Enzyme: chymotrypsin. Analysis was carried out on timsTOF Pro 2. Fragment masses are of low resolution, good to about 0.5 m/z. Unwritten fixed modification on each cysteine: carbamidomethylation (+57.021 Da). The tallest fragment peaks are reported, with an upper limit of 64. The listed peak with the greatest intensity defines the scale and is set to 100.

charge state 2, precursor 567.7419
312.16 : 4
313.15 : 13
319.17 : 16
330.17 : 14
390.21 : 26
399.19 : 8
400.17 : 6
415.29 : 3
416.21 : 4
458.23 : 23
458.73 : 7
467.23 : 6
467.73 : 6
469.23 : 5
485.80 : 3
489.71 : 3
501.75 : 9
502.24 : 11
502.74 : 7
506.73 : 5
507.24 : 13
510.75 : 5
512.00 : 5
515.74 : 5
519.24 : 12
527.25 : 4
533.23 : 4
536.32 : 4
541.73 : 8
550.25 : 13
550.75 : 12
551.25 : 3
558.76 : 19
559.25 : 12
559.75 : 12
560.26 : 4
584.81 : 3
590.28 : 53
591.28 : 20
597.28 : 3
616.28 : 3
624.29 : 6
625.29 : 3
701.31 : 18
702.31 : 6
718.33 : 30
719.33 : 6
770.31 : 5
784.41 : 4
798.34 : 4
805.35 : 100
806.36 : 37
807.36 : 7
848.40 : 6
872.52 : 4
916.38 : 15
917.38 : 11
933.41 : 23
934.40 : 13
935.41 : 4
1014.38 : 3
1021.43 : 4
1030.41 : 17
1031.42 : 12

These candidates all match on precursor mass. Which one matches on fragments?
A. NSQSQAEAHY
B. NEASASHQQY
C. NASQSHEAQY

It is A, NSQSQAEAHY. Matched b and y fragment ions: 11 for A, 2 for B and 3 for C.

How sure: confident
Assigned peaks:
* 805.35 = y7
* 590.28 = y5
* 806.36 = y7 M+1
* 718.33 = y6
* 390.21 = y3
* 933.41 = y8
* 458.23 = y8-H2O++
* 591.28 = y5 M+1
* 558.76 = parent-H2O++
* 701.31 = y6-NH3
* 319.17 = y2
* 916.38 = y8-NH3
* 330.17 = b3
* 934.40 = y8 M+1
* 313.15 = b3-NH3
* 519.24 = y4
* 917.38 = y8-NH3 M+1
* 501.75 = y9-H2O++
* 399.19 = b4-H2O
* 719.33 = y6 M+1
* 467.23 = y8++
* 702.31 = y6-NH3 M+1
* 510.75 = y9++
* 527.25 = b5-H2O
* 798.34 = b8-H2O
* 312.16 = b3-H2O
* 616.28 = b6